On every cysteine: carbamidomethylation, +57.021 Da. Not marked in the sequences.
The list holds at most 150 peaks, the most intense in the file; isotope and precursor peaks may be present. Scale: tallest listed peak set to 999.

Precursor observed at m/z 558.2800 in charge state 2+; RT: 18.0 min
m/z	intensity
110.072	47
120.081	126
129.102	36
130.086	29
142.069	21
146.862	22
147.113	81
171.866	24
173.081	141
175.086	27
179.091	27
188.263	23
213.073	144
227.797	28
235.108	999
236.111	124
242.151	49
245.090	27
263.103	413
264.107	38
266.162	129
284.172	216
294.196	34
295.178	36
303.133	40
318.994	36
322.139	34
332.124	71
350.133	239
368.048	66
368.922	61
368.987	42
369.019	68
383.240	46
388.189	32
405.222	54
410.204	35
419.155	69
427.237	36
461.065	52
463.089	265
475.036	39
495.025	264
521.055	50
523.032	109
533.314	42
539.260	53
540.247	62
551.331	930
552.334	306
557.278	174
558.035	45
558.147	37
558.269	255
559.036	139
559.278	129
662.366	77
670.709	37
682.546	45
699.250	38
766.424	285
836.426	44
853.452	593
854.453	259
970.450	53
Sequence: DFSSQPAVHK (99%)
Mods: none; From protein: Fibroblast growth factor receptor 2 (FGFR2, P21802); Location: 408-417; Stretches of unproven order: D1-F2, S4-Q5, P6-A7
Fragment ions: {"110.07": "imm(H)", "120.08": "imm(F)", "129.10": "y1-H2O", "130.09": "y1-NH3", "147.11": "y1", "235.11": "a2", "236.11": "a2 isotope", "245.09": "b2-H2O", "263.10": "b2", "264.11": "b2 isotope", "266.16": "y2-H2O", "284.17": "y2", "303.13": "int(SSQ)", "322.14": "a3", "332.12": "b3-H2O", "350.13": "b3", "383.24": "y3", "405.22": "int(PAVH)", "419.16": "b4-H2O", "551.33": "y5", "552.33": "y5 isotope", "662.37": "y6-NH3", "766.42": "y7", "836.43": "y8-NH3", "853.45": "y8", "854.45": "y8 isotope"}

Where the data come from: Sample species: Homo sapiens. Peptide fragmentation: HCD.